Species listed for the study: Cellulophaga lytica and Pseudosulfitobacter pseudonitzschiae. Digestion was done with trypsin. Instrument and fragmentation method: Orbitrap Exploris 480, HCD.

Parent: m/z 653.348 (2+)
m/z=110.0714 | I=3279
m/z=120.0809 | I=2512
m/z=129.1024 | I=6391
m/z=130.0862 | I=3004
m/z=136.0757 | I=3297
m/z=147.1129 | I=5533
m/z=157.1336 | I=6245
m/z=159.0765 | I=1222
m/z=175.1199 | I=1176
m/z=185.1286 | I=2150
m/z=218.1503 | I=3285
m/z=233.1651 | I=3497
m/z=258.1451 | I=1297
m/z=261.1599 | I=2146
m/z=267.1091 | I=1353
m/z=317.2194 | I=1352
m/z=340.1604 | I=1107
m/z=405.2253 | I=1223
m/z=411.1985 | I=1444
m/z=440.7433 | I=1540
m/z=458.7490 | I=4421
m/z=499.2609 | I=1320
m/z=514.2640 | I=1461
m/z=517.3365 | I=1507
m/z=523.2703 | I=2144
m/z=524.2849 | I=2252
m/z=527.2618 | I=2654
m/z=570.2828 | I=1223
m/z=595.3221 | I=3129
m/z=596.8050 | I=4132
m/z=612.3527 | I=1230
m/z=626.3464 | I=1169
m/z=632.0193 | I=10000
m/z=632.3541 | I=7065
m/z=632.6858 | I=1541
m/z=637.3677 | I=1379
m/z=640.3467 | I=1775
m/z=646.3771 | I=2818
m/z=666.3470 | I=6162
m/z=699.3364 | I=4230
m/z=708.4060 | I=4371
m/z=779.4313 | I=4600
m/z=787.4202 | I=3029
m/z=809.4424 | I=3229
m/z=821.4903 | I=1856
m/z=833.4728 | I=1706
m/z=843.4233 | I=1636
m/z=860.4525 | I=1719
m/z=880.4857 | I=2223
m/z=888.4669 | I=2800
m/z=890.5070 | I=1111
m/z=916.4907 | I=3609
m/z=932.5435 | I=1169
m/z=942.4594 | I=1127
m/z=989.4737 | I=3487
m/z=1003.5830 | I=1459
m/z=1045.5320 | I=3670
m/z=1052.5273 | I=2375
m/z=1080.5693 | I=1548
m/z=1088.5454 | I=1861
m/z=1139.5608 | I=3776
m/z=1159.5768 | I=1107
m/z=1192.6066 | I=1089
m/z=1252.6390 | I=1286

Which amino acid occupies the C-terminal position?
The residue is lysine (K).

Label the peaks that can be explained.
y1-H2O at 129.1024 | y6 at 666.3470 | y1 at 147.1129 | y7 at 779.4313 | y8^2 at 458.7490 | y10^2 at 596.8050 | y9 at 1045.5320 | y8 at 916.4907 | a2 at 233.1651 | b8 at 989.4737 | imm Y at 136.0757 | y2 at 218.1503 | imm H at 110.0714 | y1-NH3 at 130.0862 | b4 at 527.2618 | imm F at 120.0809 | b2 at 261.1599 | y9^2 at 523.2703 | b9 at 1088.5454 | b5 at 640.3467 | y9-H2O^2 at 514.2640 | int(EH) at 267.1091 | y3 at 317.2194 | a5 at 612.3527 | b10 at 1159.5768 | y10 at 1192.6066

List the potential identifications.
IFEHLGYEVAK - 0.99
Apparently also in the isolation window: AITTHALLSGDAYEKIEK (3+, m/z 654.02): b2 at 185.1286 | y4 at 517.3365 | b5 at 524.2849 | b6 at 595.3221 | y5 at 646.3771 | b7 at 708.4060 | y6 at 809.4424 | b8 at 821.4903 | y9 at 1052.5273 | b11 at 1080.5693 | y10 at 1139.5608 | y11 at 1252.6390